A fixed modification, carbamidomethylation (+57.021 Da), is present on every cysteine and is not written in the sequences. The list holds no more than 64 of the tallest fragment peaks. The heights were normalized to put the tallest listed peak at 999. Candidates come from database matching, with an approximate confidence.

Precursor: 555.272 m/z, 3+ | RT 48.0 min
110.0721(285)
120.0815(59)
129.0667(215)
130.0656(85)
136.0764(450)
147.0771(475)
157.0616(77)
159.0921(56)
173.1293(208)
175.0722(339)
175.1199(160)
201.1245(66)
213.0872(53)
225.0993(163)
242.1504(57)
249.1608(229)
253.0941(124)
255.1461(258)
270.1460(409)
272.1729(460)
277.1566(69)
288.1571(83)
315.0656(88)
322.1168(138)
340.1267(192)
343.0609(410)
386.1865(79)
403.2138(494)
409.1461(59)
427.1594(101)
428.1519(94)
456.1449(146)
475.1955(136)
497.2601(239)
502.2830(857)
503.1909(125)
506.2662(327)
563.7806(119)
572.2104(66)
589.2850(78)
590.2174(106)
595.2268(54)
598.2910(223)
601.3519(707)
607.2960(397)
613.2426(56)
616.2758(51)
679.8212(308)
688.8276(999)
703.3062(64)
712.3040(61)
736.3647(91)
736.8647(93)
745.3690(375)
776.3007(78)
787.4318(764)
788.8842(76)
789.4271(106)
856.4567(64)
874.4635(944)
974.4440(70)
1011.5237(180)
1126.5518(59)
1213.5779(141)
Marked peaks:
  175.1199 y1 +R
  272.1729 y2 +P
  403.2138 y3 +M
  502.2830 y4 +V
  601.3519 y5 +V
  787.4318 y6 +W
  874.4635 y7 +S
  1011.5237 y8 +H
  506.2662 y8 2+
  1126.5518 y9 +D
  563.7806 y9 2+
  1213.5779 y10 +S
  607.2960 y10 2+
  688.8276 y11 2+ +Y
  745.3690 y12 2+ +L
  788.8842 y13 2+ +S
  175.0722 b2 +SS
  288.1571 b3 +L
  255.1461 y2-NH3
  386.1865 y3-NH3
  856.4567 y7-H2O
  497.2601 y8-H2O 2+
  598.2910 y10-H2O 2+
  679.8212 y11-H2O 2+
  736.3647 y12-H2O 2+
  157.0616 b2-H2O
  270.1460 b3-H2O
  147.0771 a2
  173.1293 internal-SL-CO
  201.1245 internal-SL
  225.0993 internal-HS
  249.1608 internal-LY-CO
  253.0941 internal-DH
  277.1566 internal-LY
  322.1168 internal-SDH-H2O
  340.1267 internal-SDH
  427.1594 internal-SDHS
  503.1909 internal-YSDH
  110.0721 imm. H
  136.0764 imm. Y
  159.0921 imm. W
  736.8647 y12-H2O 2+ M+1
Likeliest peptide: SSLYSDHSWVVMPR
Reliability: 99%
Calculated mass: 1662.7824 Da; Cleavages seen: 13 of 13; Source protein: Stromal interaction molecule 2 (STIM2, Q9P246); Protein positions: 456-469; Species: Homo sapiens; Neutral mass: 1662.794 Da; Order not fixed by the main ion series: none

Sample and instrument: Organism(s): Homo sapiens. Note that fragmentation was by HCD.